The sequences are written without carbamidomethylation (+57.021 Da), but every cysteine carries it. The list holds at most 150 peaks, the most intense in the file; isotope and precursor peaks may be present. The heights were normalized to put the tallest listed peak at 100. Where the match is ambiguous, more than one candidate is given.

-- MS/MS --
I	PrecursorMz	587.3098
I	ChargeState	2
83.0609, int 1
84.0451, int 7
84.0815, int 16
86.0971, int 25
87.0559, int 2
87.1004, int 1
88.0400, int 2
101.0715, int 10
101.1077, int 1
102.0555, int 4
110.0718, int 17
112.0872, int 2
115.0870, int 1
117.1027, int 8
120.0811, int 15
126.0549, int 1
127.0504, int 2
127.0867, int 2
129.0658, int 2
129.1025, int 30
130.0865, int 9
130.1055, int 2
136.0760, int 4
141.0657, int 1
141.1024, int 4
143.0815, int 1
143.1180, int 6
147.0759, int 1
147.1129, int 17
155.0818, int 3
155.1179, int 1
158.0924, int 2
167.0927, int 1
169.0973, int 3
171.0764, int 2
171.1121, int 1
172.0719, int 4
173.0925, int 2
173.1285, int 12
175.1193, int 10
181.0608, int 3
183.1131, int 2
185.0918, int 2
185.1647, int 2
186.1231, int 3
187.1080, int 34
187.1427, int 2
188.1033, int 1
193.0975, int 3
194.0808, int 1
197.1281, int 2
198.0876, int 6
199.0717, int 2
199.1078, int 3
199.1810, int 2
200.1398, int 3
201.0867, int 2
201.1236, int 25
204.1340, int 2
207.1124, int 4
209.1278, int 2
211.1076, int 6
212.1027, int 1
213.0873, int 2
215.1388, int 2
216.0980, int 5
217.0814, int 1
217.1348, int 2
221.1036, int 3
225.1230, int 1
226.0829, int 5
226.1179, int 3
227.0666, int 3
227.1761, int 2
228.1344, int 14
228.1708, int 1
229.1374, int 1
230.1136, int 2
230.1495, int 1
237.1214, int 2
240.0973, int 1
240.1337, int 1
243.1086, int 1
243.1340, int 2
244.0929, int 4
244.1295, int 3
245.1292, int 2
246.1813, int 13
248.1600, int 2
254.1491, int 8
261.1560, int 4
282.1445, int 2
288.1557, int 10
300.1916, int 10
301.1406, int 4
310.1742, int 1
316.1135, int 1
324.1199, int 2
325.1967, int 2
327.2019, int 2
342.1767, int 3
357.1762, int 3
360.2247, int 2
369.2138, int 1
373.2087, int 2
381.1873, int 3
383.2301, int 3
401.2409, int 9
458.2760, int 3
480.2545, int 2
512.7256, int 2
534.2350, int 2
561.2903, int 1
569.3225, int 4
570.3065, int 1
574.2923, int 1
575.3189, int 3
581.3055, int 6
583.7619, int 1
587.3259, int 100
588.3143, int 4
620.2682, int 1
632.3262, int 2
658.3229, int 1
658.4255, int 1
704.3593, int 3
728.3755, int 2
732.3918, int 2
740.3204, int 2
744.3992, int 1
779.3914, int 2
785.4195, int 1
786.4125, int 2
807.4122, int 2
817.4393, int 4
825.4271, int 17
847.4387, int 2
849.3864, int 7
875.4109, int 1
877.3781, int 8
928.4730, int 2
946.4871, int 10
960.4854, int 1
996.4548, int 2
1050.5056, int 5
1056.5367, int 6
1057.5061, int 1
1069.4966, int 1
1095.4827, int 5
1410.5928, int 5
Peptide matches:
  VQELESQVNK - very strong
Mass error: +1.1 ppm
Matched intensity: 26%
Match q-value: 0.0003
Species: Mus musculus
Precursor neutral mass: 1172.605 Da
Ions assigned: {"84.0451": "imm E-H2O", "84.0815": "imm K-NH3", "86.0971": "imm L/I", "87.0559": "imm N", "87.1004": "imm L/I 13C", "101.0715": "imm Q", "101.1077": "imm K", "102.0555": "imm E", "129.1025": "y1-H2O", "130.0865": "y1-NH3", "130.1055": "y1-H2O 13C", "147.1129": "y1", "200.1398": "a2", "211.1076": "b2-NH3", "228.1344": "b2", "229.1374": "b2 13C", "244.1295": "y2-NH3", "261.1560": "y2", "342.1767": "internal QVN", "357.1762": "b3", "360.2247": "y3", "575.3189": "y5", "704.3593": "y6", "817.4393": "y7", "928.4730": "y8-H2O", "946.4871": "y8", "1056.5367": "y9-H2O", "1057.5061": "y9-NH3"}

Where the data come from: The biological source of the sample is Mus musculus. Sample details: strain: NOD; material: pancreatic islets. Protease for the digest: trypsin. Mass spectrometer used: timsTOF. These are deconvoluted peaks, so an ion of higher charge, the precursor included, can appear at its 1+ m/z.